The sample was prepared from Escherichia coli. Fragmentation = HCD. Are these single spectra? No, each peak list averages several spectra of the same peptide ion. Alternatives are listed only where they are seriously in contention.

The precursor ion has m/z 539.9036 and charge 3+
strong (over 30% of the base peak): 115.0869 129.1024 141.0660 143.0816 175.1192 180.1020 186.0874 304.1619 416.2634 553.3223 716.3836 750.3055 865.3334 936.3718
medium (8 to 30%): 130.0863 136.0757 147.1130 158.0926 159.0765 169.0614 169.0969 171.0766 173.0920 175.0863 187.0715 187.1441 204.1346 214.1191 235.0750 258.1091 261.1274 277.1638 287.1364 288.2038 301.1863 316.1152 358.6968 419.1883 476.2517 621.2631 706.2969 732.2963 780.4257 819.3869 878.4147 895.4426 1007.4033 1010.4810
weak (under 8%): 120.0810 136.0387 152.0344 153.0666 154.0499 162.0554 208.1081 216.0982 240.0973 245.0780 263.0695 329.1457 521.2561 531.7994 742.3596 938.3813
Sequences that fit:
1) ANTS[+15.9949]SMDY[+15.9949]YHQLR (0.99)
Mods: oxidation on S4 and oxidation on Y8
Elemental formula: C67H100N20O25S
Calculated monoisotopic mass: 1616.6889 Da
Explained intensity: 28%
Protein: Bifunctional aspartokinase/homoserine dehydrogenase 1 (thrA, P00561)
Location: 581-593
Organism: Escherichia coli
Order not fixed by the main ion series: A1-N2, S4-M6
Assigned peaks: 175.1192 = y1, 288.2038 = y2, 416.2634 = y3, 553.3223 = y4, 277.1638 = y4^2+, 716.3836 = y5, 358.6968 = y5^2+, 895.4426 = y6, 1010.4810 = y7, 186.0874 = b2, 287.1364 = b3, 878.4147 = y6-17, 169.0614 = b2-17, 158.0926 = a2, 136.0757 = immonium Y